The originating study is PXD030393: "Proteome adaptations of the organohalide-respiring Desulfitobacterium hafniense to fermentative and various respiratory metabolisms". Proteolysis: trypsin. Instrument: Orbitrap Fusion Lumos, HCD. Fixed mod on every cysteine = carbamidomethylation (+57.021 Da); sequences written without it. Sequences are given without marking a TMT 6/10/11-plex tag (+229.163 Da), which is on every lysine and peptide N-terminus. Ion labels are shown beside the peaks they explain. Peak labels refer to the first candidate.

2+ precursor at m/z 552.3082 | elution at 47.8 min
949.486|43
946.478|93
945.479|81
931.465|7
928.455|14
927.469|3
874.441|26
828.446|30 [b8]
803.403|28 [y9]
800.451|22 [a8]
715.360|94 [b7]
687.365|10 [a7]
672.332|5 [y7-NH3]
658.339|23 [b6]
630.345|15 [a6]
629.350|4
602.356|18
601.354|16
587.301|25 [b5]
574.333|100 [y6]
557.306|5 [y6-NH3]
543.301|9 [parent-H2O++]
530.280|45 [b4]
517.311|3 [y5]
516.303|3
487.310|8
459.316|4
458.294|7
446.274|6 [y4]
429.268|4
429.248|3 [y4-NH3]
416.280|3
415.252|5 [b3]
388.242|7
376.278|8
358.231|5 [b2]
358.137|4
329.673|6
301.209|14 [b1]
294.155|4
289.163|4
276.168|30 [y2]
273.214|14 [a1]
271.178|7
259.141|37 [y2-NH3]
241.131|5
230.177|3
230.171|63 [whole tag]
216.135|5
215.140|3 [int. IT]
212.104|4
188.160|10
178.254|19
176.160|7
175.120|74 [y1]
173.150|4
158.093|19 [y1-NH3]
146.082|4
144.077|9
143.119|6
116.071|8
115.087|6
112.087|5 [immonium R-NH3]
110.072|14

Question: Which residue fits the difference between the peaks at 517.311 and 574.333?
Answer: The step is 57.022; glycine (G) has residue mass 57.021 and matches it.

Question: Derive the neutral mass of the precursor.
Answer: 1102.602 Da. Working: subtract the proton mass 1.00728 from the m/z, then multiply by 2.

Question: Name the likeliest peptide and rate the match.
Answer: AGGDGAGITR
Estimated probability: 0.99
Competing matches: none in contention

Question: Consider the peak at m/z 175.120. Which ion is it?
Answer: m/z 175.120 is due to y1, that is, the last residue (R), charge 1+.

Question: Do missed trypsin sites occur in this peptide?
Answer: Count: 0.

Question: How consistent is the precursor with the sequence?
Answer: By calculation the m/z is 552.3040, which means an error of +7.7 ppm.

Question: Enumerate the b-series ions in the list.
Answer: b1, b2, b3, b4, b5, b6, b7 and b8.